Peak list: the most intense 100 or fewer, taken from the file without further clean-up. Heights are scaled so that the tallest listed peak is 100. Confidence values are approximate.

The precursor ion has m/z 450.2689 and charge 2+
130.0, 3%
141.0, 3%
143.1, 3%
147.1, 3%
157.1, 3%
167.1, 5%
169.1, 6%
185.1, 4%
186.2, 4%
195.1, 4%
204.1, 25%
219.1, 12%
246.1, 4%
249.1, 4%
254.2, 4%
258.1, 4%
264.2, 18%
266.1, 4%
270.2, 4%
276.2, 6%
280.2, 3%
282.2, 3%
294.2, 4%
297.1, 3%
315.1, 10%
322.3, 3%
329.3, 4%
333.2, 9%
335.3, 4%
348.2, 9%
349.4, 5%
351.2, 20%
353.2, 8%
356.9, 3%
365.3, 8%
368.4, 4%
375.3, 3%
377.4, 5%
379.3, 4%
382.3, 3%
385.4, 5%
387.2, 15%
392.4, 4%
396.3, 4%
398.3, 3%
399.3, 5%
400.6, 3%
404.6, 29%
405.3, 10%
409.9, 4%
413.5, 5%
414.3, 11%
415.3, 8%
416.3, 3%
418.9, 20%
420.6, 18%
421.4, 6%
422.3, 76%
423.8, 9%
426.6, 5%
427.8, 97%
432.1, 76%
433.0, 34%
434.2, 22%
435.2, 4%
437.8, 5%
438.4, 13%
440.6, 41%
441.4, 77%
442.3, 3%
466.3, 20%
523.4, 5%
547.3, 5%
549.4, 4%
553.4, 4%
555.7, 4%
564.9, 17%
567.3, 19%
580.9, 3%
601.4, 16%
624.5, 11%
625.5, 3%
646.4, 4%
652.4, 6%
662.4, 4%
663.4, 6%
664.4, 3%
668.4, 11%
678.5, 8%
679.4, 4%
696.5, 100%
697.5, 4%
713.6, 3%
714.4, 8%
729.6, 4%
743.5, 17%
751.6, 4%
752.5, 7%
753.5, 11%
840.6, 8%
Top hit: RPVITEK[+57.0215], probability 0.70
Ions assigned: b6 = 696.5 | precursor-H2O²⁺ = 441.4 | y1 = 204.1 | y3 = 434.2 | b4 = 466.3 | b5 = 567.3 | y6 = 743.5 | a6 = 668.4 | y2-H2O = 315.1 | y2 = 333.2 | b3 = 353.2 | b6-H2O = 678.5 | y4 = 547.3 | b5-H2O = 549.4 | y3 13C = 435.2 | y5 = 646.4 | b6 13C = 697.5 | b2 = 254.2 | b3-H2O = 335.3

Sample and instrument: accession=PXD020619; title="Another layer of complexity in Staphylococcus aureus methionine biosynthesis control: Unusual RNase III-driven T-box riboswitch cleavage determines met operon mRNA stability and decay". The specimen is from Staphylococcus aureus subsp. aureus str. Newman. The peptides come from proteins digested with trypsin. Fragmentation: CID. The fragment scans are low resolution (about ±0.5 m/z).